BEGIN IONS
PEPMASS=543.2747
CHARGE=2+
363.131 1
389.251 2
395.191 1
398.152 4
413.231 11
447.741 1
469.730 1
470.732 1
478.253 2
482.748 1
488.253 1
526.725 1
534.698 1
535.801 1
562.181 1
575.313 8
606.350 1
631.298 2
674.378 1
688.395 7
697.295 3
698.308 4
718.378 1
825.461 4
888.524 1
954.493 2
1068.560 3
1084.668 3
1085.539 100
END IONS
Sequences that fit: {"MEHIADK(+86.04)R": "90%"}
PTMs: hydroxyisobutyrylation on K7
Molecular formula: C45H76N14O15S
Cleavages seen: 5 of 7
Protein: ATP-sensitive inward rectifier potassium channel 10 (Kcnj10, Q9JM63)
Position in protein: 41-48
Organism: Mus musculus
Residues the ladder does not order: A5-D6, K7-R8
Assigned peaks:
389.25,y(2)
398.15,b(3)
413.23,y(6)^2+
575.31,y(4)
688.40,y(5)
697.30,b(6)
825.46,y(6)
954.49,y(7)
1085.54,prec

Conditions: The biological source of the sample is Mus musculus. The study asks whether protein lactylation drives the transition from acute kidney injury to chronic kidney disease in mice. Severe and moderate ischemic AKI models (35 or 25 min bilateral renal ischemia) were compared, and the lactylome of kidney tissue was profiled over time after injury. The sample: material: kidney. The proteins were cleaved with trypsin. Acquired on timsTOF Pro. Charge deconvolution was applied to those fragments whose charge was readable.